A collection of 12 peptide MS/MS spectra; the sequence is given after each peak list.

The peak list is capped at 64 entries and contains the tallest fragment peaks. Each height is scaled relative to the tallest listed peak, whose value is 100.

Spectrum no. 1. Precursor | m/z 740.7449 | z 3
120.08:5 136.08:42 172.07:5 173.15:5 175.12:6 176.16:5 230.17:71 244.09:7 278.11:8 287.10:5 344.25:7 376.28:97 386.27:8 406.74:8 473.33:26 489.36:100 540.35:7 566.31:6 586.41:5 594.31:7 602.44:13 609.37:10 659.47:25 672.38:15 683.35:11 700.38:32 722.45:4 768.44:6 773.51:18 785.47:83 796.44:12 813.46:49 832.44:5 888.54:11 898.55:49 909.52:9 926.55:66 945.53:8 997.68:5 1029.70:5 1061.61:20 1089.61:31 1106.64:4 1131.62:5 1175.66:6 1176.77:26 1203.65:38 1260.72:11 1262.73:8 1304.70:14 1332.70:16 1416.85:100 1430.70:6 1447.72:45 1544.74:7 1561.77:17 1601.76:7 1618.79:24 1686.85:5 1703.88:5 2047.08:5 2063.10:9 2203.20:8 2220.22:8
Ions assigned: y1 +K[TMT6plex] at 376.28, y2 +I at 489.36, y3 +I at 602.44, y4 +G at 659.47, y5 +N at 773.51, y6 +D at 888.54, y8 +NE at 1131.62, y8++ at 566.31, b1 +[TMT6plex]-R at 386.27, b3 +GP at 540.35, b4 +C[Carbamidomethyl] at 700.38, b5 +I at 813.46, b6 +I at 926.55, b7 +Y at 1089.61, b8 +N at 1203.65, b9 +E at 1332.70, b10 +D at 1447.72, b11 +N at 1561.77, b12 +G at 1618.79, b4-NH3 at 683.35, b5-NH3 at 796.44, b6-NH3 at 909.52, b10-NH3 at 1430.70, b11-NH3 at 1544.74, b12-NH3 at 1601.76, a4 at 672.38, a5 at 785.47, a6 at 898.55, a7 at 1061.61, a8 at 1175.66, a9 at 1304.70, p at 2220.22, int. NG at 172.07, int. NE at 244.09, int. YN at 278.11, int. DNG at 287.10, immonium Y at 136.08, tag ion at 230.17
Suggested sequence: [TMT6plex]-RGPC[Carbamidomethyl]IIYNEDNGIIK[TMT6plex]
Confidence: very strong, 99%
Modified residues: a TMT 6/10/11-plex tag on the N-terminus, carbamidomethylation on C4 and a TMT 6/10/11-plex tag on K15; Monoisotopic mass: 2219.2138 Da; From protein: Large ribosomal subunit protein uL4 (RPL4, P36578); Species: Homo sapiens; Precursor neutral mass: 2219.213 Da

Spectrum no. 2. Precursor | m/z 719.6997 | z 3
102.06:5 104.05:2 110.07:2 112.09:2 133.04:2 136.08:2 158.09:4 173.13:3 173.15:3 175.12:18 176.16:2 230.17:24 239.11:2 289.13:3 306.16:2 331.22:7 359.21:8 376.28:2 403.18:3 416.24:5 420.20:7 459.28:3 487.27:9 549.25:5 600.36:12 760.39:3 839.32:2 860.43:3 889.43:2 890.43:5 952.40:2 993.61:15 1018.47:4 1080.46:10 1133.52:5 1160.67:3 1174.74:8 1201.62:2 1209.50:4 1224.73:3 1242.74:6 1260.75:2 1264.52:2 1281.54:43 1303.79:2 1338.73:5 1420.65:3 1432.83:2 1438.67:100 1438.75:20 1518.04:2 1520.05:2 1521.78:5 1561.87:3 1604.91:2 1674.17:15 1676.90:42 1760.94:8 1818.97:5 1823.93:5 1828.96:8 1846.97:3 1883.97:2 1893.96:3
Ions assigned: b4 at 1174.74, b5 +E at 1303.79, b6 +E at 1432.83, b7 +E at 1561.87, b8 +D at 1676.90, b9 +M[Oxidation] at 1823.93, b10-CH4SO at 1846.97, immonium E at 102.06, immonium M at 104.05, tag ion at 230.17
Suggested sequence: [TMT6plex]-DK[TMT6plex]K[TMT6plex]DEEEDM[Oxidation]SLD
Confidence: strong, 90%
Modified residues: a TMT 6/10/11-plex tag on the N-terminus, a TMT 6/10/11-plex tag on K2, a TMT 6/10/11-plex tag on K3 and oxidation on M9; Monoisotopic mass: 2156.0763 Da; From protein: Proteasomal ubiquitin receptor ADRM1 (ADRM1, Q16186); Species: Homo sapiens; Precursor neutral mass: 2156.077 Da

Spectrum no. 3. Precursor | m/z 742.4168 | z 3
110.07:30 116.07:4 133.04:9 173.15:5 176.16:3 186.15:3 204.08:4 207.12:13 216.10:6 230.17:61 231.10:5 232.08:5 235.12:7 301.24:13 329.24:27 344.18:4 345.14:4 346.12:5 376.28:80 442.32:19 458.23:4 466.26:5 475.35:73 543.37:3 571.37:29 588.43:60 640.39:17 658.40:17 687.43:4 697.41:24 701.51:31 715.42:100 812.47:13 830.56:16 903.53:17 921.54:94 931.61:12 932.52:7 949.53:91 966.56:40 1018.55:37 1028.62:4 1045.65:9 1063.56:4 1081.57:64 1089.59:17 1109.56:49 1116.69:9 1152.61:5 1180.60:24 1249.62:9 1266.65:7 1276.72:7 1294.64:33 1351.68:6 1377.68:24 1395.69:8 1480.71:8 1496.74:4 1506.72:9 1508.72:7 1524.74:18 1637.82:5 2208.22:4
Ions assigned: y1 +K[TMT6plex] at 376.28, y2 +V at 475.35, y3 +I at 588.43, y4 +I at 701.51, y5 +E at 830.56, y6 +T at 931.61, y7 +N at 1045.65, y8 +A at 1116.69, y9 +C[Carbamidomethyl] at 1276.72, b1 +[TMT6plex]-V at 329.24, b2 +I at 442.32, b3 +E at 571.37, b4 +S at 658.40, b5 +G at 715.42, b6 +P at 812.47, b7 +H at 949.53, b8 +C[Carbamidomethyl] at 1109.56, b9 +A at 1180.60, b10 +N at 1294.64, b11 +T at 1395.69, b12 +E at 1524.74, b13 +I at 1637.82, y7-NH3 at 1028.62, b4-H2O at 640.39, b5-H2O at 697.41, b7-H2O++ at 466.26, b11-H2O at 1377.68, b12-H2O at 1506.72, a1 at 301.24, a3 at 543.37, a5 at 687.43, a7 at 921.54, a8 at 1081.57, a9 at 1152.61, a10 at 1266.65, a12 at 1496.74, int. C[Carbamidomethyl]A-CO at 204.08, int. PH-CO at 207.12, int. NT at 216.10, int. TE at 231.10, int. C[Carbamidomethyl]A at 232.08, int. PH at 235.12, int. TEI at 344.18, int. NTE at 345.14, int. C[Carbamidomethyl]AN at 346.12, int. NTEI at 458.23, immonium H at 110.07, immonium C(cam) at 133.04, tag ion at 230.17
Suggested sequence: [TMT6plex]-VIESGPHC[Carbamidomethyl]ANTEIIVK[TMT6plex]
Confidence: very strong, 99%
Modified residues: a TMT 6/10/11-plex tag on the N-terminus, carbamidomethylation on C8 and a TMT 6/10/11-plex tag on K16; Monoisotopic mass: 2224.2291 Da; From protein: Interleukin-8 (CXCL8, P10145); Species: Homo sapiens; Precursor neutral mass: 2224.229 Da

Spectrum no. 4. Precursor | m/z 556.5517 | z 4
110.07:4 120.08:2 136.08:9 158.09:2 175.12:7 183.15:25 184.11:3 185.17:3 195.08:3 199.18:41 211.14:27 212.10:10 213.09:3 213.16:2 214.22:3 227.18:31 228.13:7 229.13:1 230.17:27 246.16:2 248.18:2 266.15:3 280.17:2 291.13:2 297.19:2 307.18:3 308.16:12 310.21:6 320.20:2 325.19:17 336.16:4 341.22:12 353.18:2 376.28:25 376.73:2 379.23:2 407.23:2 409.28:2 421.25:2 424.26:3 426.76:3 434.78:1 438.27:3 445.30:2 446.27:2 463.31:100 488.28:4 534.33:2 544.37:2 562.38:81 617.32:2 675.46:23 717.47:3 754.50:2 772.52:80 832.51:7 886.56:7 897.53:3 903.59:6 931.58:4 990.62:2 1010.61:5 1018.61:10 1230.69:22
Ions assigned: y1 +R at 175.12, y2 +A at 246.16, y4 +EL at 488.28, y5 +E at 617.32, b3 +[TMT6plex]-K[TMT6plex]MN at 832.51, b4 +V at 931.58, b5 +S at 1018.61, b7 +PD at 1230.69, y1-NH3 at 158.09, y2-NH3 at 229.13, a4 at 903.59, a5 at 990.62, immonium Y at 136.08, tag ion at 230.17
Suggested sequence: [TMT6plex]-K[TMT6plex]MNVSPDVNYEELAR
Confidence: strong, 90%
Modified residues: a TMT 6/10/11-plex tag on the N-terminus and a TMT 6/10/11-plex tag on K1; Monoisotopic mass: 2222.1771 Da; From protein: 26S proteasome regulatory subunit 6A (PSMC3, P17980); Species: Homo sapiens; Precursor neutral mass: 2222.178 Da

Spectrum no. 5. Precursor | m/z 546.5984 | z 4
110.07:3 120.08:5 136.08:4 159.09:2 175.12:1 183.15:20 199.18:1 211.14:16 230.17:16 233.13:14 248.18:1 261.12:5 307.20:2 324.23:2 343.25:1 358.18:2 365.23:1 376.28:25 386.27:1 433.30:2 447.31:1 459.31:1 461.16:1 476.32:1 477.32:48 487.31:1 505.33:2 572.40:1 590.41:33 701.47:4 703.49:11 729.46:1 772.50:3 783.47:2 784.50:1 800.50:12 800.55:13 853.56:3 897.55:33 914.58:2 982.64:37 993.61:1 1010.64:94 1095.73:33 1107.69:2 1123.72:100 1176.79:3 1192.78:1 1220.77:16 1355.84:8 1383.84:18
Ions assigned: y1 +K[TMT6plex] at 376.28, y2 +T at 477.32, y3 +I at 590.41, y4 +L at 703.49, y5 +P at 800.55, b1 +[TMT6plex]-R at 386.27, b4 +FPV at 729.46, b4++ at 365.23, b5 +A at 800.50, b6 +P at 897.55, b7 +L at 1010.64, b8 +I at 1123.72, b9 +P at 1220.77, b10 +Y at 1383.84, y2-H2O at 459.31, y3-H2O at 572.40, b5-NH3 at 783.47, b7-NH3 at 993.61, a4 at 701.47, a5 at 772.50, a7 at 982.64, a8 at 1095.73, a9 at 1192.78, a10 at 1355.84, int. PL-CO at 183.15, int. PL at 211.14, int. PY-CO at 233.13, int. PY at 261.12, int. PLI at 324.23, int. PYP at 358.18, immonium F at 120.08, immonium Y at 136.08, tag ion at 230.17
Suggested sequence: [TMT6plex]-RFPVAPLIPYPLITK[TMT6plex]
Confidence: very strong, 99%
Modified residues: a TMT 6/10/11-plex tag on the N-terminus and a TMT 6/10/11-plex tag on K15; Monoisotopic mass: 2182.3648 Da; From protein: RNA-binding protein 25 (RBM25, P49756); Species: Homo sapiens; Precursor neutral mass: 2182.364 Da

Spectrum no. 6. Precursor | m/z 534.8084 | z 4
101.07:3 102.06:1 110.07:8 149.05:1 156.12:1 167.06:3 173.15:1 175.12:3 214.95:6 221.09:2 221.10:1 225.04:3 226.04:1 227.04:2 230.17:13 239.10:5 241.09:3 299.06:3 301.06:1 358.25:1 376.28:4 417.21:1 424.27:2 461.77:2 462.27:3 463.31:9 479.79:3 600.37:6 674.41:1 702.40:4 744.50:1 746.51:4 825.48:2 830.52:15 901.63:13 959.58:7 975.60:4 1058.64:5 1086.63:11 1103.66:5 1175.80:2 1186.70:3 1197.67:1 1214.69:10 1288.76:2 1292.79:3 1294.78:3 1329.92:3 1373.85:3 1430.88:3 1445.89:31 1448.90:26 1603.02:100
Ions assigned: y1 +K[TMT6plex] at 376.28, y2 +S at 463.31, y3 +H at 600.37, y5 +PQ at 825.48, y6++ +P at 461.77, b3++ +[TMT6plex]-K[TMT6plex]GA at 358.25, b4 +D at 830.52, b5++ +Q at 479.79, b6 +Q at 1086.63, b7 +Q at 1214.69, b7-NH3 at 1197.67, a6 at 1058.64, a7 at 1186.70, immonium Q at 101.07, immonium H at 110.07, tag ion at 230.17, y6++ M+1 at 462.27
Suggested sequence: [TMT6plex]-K[TMT6plex]GADQQQPPQHSK[TMT6plex]
Confidence: very strong, 99%
Modified residues: a TMT 6/10/11-plex tag on the N-terminus, a TMT 6/10/11-plex tag on K1 and a TMT 6/10/11-plex tag on K13; Monoisotopic mass: 2135.2056 Da; From protein: Roquin-1 (RC3H1, Q5TC82); Species: Homo sapiens; Precursor neutral mass: 2135.204 Da

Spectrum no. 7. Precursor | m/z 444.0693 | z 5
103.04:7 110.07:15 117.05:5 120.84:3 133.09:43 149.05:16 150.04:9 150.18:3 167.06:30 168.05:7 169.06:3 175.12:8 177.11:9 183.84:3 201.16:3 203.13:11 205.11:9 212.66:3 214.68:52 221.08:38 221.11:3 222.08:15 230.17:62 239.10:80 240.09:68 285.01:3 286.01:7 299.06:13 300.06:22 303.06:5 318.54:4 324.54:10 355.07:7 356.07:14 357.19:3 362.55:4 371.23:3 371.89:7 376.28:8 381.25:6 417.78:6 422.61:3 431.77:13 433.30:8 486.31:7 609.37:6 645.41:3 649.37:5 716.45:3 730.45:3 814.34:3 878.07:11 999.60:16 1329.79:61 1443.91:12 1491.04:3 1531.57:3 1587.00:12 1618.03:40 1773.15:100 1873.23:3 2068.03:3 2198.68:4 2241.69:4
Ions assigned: y1 +K[TMT6plex] at 376.28, y2 +G at 433.30, y4 +SE at 649.37, y7++ +NK[TMT6plex]P at 609.37, b3++ +[TMT6plex]-K[TMT6plex]SS at 381.25, b4++ +T at 431.77, b5 +H at 999.60, b6+++ +N at 371.89, immonium H at 110.07, tag ion at 230.17
Suggested sequence: [TMT6plex]-K[TMT6plex]SSTHNK[TMT6plex]PSEGK[TMT6plex]
Confidence: strong, 90%
Modified residues: a TMT 6/10/11-plex tag on the N-terminus, a TMT 6/10/11-plex tag on K1, a TMT 6/10/11-plex tag on K7 and a TMT 6/10/11-plex tag on K12; Monoisotopic mass: 2215.3096 Da; From protein: SPATS2-like protein (SPATS2L, Q9NUQ6); Species: Homo sapiens; Precursor neutral mass: 2215.310 Da

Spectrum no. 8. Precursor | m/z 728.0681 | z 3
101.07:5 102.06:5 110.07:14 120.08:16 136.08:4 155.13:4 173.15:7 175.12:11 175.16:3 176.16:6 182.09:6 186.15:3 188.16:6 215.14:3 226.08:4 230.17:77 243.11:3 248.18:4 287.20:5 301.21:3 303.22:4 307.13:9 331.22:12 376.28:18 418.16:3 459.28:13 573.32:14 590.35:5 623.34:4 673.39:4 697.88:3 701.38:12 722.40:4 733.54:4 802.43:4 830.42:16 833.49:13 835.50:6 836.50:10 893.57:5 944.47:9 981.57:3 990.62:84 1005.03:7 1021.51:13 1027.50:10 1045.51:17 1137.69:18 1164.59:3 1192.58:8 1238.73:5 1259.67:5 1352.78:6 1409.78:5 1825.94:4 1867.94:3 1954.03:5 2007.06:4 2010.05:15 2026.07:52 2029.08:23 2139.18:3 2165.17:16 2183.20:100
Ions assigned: y1 +K[TMT6plex] at 376.28, y2 +K[TMT6plex] at 733.54, y3 +C[Carbamidomethyl] at 893.57, y4 +P at 990.62, y5 +F at 1137.69, y6 +T at 1238.73, y7 +N at 1352.78, b1 +[TMT6plex]-T at 331.22, b2 +Q at 459.28, b3 +N at 573.32, b4 +Q at 701.38, b5 +E at 830.42, b6 +N at 944.47, b7 +T at 1045.51, b8 +F at 1192.58, b7-H2O at 1027.50, a1 at 303.22, a4 at 673.39, a5 at 802.43, a8 at 1164.59, p-NH3+++ at 722.40, immonium Q at 101.07, immonium E at 102.06, immonium F at 120.08, tag ion at 230.17
Suggested sequence: [TMT6plex]-TQNQENTFPC[Carbamidomethyl]K[TMT6plex]K[TMT6plex]
Confidence: very strong, 99%
Modified residues: a TMT 6/10/11-plex tag on the N-terminus, carbamidomethylation on C10, a TMT 6/10/11-plex tag on K11 and a TMT 6/10/11-plex tag on K12; Monoisotopic mass: 2181.1821 Da; From protein: Mitotic deacetylase-associated SANT domain protein (MIDEAS, Q6PJG2); Species: Homo sapiens; Precursor neutral mass: 2181.182 Da

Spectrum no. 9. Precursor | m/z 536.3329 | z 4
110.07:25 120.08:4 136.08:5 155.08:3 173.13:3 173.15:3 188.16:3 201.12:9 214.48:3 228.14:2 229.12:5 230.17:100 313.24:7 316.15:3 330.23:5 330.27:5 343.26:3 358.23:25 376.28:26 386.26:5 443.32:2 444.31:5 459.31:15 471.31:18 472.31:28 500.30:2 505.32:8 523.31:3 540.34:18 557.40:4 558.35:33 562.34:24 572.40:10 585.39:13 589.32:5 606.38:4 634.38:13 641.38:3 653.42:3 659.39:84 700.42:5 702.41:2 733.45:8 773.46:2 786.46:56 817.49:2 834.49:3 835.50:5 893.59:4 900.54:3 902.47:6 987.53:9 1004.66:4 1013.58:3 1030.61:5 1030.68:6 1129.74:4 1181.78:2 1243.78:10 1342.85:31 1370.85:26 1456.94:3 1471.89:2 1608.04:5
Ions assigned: y1 +K[TMT6plex] at 376.28, y2 +E at 505.32, y3 +G at 562.34, y4 +P at 659.39, y6 +K[TMT6plex]L at 1129.74, y7 +N at 1243.78, y9 +DI at 1471.89, b1 +[TMT6plex]-Q at 358.23, b2 +L at 471.31, b3 +S at 558.35, b5 +LD at 786.46, b7 +IN at 1013.58, b8 +K[TMT6plex] at 1370.85, y4-H2O at 641.38, b3-H2O at 540.34, b4-H2O at 653.42, a1 at 330.23, a2 at 443.32, a8 at 1342.85, int. PG at 155.08, int. LS-CO at 173.13, int. LS at 201.12, int. IN at 228.14, int. LD at 229.12, int. SLD at 316.15, int. NK[TMT6plex]-CO at 444.31, int. NK[TMT6plex] at 472.31, int. INK[TMT6plex] at 585.39, int. DINK[TMT6plex] at 700.42, tag ion at 230.17
Suggested sequence: [TMT6plex]-QLSLDINK[TMT6plex]LPGEK[TMT6plex]
Confidence: very strong, 99%
Modified residues: a TMT 6/10/11-plex tag on the N-terminus, a TMT 6/10/11-plex tag on K8 and a TMT 6/10/11-plex tag on K13; Monoisotopic mass: 2141.3028 Da; Precursor neutral mass: 2141.302 Da

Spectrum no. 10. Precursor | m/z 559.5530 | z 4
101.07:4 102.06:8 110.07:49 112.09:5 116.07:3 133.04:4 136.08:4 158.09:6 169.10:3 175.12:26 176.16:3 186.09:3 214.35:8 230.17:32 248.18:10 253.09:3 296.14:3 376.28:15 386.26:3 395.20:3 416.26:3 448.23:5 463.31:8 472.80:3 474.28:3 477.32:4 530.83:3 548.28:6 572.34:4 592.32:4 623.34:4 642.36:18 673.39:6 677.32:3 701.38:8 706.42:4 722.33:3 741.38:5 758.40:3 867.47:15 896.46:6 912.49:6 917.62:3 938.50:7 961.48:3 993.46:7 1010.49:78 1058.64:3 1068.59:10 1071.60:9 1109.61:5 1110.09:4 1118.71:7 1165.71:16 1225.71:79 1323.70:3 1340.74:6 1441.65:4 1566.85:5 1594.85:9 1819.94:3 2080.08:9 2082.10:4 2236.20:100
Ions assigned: y1 +R at 175.12, y3 +QL at 416.26, y5 +PE at 642.36, y8 +PK[TMT6plex]E at 1225.71, y9 +D at 1340.74, b3 +[TMT6plex]-RGE at 572.34, b4 +E at 701.38, b5 +G at 758.40, b6++ +H at 448.23, b7 +D at 1010.49, b12 at 1819.94, y1-NH3 at 158.09, y9-NH3 at 1323.70, b5-NH3 at 741.38, b7-NH3 at 993.46, a4 at 673.39, int. HD at 253.09, immonium Q at 101.07, immonium E at 102.06, immonium H at 110.07, immonium R-NH3 at 112.09, tag ion at 230.17
Suggested sequence: [TMT6plex]-RGEEGHDPK[TMT6plex]EPEQLR
Confidence: very strong, 99%
Modified residues: a TMT 6/10/11-plex tag on the N-terminus and a TMT 6/10/11-plex tag on K9; Monoisotopic mass: 2234.1809 Da; From protein: Heterogeneous nuclear ribonucleoprotein A3 (HNRNPA3, P51991); Species: Homo sapiens; Precursor neutral mass: 2234.183 Da

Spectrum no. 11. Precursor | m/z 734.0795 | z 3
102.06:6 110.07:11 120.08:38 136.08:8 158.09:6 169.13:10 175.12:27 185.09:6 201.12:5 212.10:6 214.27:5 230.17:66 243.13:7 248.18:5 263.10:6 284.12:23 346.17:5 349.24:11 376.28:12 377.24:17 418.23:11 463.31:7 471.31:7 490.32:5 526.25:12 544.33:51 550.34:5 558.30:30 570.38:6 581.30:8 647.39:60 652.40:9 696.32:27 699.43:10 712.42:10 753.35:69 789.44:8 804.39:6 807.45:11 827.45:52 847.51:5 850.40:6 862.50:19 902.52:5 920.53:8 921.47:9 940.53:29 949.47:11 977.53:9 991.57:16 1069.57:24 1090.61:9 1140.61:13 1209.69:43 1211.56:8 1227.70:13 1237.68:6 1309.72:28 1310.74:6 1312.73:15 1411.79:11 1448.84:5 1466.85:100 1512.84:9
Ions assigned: y1 +K[TMT6plex] at 376.28, y2 +S at 463.31, y3 +S at 550.34, y4 +P at 647.39, y6 +SL at 847.51, b4 at 544.33, b6 +PA at 712.42, b7 +D at 827.45, b8 +L at 940.53, b9 +E at 1069.57, b10 +A at 1140.61, int. PAD at 284.12, int. PADLE at 526.25, immonium E at 102.06, tag ion at 230.17
Suggested sequence: [TMT6plex]-GGTVPADLEAAAASLPSSK[TMT6plex]
Confidence: very strong, 99%
Modified residues: a TMT 6/10/11-plex tag on the N-terminus and a TMT 6/10/11-plex tag on K19; Monoisotopic mass: 2199.2153 Da; From protein: Mitotic spindle assembly checkpoint protein MAD1 (MAD1L1, Q9Y6D9); Species: Homo sapiens; Precursor neutral mass: 2199.217 Da

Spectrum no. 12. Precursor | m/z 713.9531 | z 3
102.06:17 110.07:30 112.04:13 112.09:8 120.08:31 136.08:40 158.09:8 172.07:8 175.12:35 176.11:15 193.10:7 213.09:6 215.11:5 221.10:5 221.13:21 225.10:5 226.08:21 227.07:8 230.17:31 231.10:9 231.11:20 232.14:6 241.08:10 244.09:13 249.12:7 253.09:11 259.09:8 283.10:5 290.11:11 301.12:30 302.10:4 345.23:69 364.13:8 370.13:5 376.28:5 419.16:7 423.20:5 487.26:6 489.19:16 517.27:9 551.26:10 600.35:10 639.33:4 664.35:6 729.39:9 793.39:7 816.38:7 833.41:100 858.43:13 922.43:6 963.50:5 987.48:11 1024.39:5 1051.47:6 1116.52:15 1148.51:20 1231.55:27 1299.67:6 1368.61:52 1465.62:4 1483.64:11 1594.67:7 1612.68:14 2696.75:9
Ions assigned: y1 +R at 175.12, y2 +G at 232.14, y3 +I at 345.23, y5 +GD at 517.27, y7 +C[Carbamidomethyl]R at 833.41, y10 +AED at 1148.51, b2 +[Acetyl]-SN at 244.09, b3 +G at 301.12, y1-NH3 at 158.09, y2-NH3 at 215.11, y7-NH3 at 816.38, y11-CH4SO at 1231.55, y12-CH4SO at 1368.61, y13-CH4SO at 1483.64, y14-CH4SO at 1612.68, b2-H2O at 226.08, b2-NH3 at 227.07, b3-H2O at 283.10, a1 at 102.06, int. NG at 172.07, int. DH-CO at 225.10, int. DH at 253.09, int. DC[Carbamidomethyl]RG at 489.19, immonium H at 110.07, immonium R-NH3 at 112.09, immonium Y at 136.08
Suggested sequence: [Acetyl]-SNGYEDHM[Oxidation]AEDC[Carbamidomethyl]RGDIGR
Confidence: strong, 90%
Modified residues: acetylation on the N-terminus, oxidation on M8 and carbamidomethylation on C12; Monoisotopic mass: 2138.8382 Da; From protein: ELAV-like protein 1 (ELAVL1, Q15717); Species: Homo sapiens; Precursor neutral mass: 2138.837 Da

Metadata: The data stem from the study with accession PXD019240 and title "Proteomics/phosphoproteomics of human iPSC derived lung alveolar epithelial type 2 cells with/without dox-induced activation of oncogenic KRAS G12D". This one is from Homo sapiens. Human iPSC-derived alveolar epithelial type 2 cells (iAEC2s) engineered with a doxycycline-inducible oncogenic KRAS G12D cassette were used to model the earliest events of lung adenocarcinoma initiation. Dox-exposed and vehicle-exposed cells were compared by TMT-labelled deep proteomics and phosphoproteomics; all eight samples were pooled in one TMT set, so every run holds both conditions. Proteolysis was carried out with trypsin. Instrument used: Q Exactive HF-X. Fragment m/z values are singly charged equivalents where a charge could be assigned, and as recorded otherwise.